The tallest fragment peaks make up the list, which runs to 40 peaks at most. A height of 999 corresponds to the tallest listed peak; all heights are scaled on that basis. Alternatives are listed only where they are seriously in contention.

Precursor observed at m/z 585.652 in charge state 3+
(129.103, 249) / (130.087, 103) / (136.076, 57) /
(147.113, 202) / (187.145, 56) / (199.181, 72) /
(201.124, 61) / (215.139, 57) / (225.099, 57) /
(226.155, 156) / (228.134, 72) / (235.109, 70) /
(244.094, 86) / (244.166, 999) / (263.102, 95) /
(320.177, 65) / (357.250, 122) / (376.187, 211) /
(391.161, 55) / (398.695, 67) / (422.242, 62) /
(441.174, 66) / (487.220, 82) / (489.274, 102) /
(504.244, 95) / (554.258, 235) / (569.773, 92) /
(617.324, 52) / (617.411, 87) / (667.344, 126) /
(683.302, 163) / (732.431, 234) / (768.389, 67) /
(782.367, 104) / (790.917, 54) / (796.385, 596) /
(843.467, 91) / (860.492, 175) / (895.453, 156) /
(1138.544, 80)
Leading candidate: ITSHDIEVQDFLIPK
Confidence in the match: confident
Elemental formula: C80H127N19O25; Calculated mass: 1753.9251 Da; Explained intensity: 85%; Bonds covered: 10 of 14; From protein: Cytochrome P450 2D9 (Cyp2d9, P11714); Protein's organism: Mus musculus; Precursor neutral mass: 1753.934 Da
Matched peaks: y1 at 147.11, y2 at 244.17, y3 at 357.25, y6 at 732.43, y7 at 860.49, b2 at 215.14, b5 at 554.26, b6 at 667.34, b7 at 796.39, b7(2+) at 398.70, b8 at 895.45, b10 at 1138.54, b10(2+) at 569.77, y1-H2O at 129.10, y1-NH3 at 130.09, y2-H2O at 226.16, y7-NH3 at 843.47, a2 at 187.15, a7 at 768.39, internal-SH at 225.10, internal-VQ at 228.13, internal-DF-CO at 235.11, internal-QD at 244.09, internal-DF at 263.10, internal-DFL at 376.19, internal-QDF at 391.16, internal-TSHD at 441.17, internal-DFLI at 489.27, internal-QDFL at 504.24

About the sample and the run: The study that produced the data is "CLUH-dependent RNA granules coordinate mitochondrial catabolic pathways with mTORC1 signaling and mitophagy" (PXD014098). Sample species: Mus musculus. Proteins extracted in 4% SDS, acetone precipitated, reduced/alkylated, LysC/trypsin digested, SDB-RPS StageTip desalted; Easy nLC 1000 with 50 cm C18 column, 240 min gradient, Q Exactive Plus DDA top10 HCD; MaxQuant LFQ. Peptides were produced with trypsin as the protease. Peptide fragmentation: HCD.